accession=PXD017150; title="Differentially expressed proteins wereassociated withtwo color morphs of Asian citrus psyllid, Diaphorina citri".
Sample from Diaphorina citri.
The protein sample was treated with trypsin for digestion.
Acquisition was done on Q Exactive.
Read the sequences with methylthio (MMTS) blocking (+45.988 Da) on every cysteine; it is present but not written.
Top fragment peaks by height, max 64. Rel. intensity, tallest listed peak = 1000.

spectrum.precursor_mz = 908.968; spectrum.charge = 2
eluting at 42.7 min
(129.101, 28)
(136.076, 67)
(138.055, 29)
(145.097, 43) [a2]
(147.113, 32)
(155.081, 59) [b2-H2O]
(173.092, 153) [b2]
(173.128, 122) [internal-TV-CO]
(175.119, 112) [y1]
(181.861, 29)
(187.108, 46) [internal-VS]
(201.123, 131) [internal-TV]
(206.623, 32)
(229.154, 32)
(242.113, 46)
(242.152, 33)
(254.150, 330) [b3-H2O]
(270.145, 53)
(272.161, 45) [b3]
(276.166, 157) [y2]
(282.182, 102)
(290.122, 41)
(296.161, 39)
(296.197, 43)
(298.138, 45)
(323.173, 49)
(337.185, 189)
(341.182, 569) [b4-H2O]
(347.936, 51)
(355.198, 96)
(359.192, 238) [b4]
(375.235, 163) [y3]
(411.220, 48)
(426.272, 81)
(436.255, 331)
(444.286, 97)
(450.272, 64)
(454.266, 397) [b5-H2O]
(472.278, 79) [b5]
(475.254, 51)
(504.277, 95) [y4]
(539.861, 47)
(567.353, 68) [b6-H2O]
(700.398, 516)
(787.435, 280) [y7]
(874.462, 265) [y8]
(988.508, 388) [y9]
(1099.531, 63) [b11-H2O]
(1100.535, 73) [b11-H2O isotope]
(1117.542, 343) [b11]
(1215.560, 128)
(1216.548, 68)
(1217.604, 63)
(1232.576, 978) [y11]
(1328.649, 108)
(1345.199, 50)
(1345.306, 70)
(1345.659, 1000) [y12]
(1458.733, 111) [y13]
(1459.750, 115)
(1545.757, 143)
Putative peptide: ATVSIIDENSSPVEVTR
Match confidence: 99%
Could also be: none
Mods: none; Chemical formula: C76H129N21O30; Calculated mass: 1815.9214 Da; Protein match: Gelsolin-like (LOC103504813, A0A1S4E792); Protein's organism: Diaphorina citri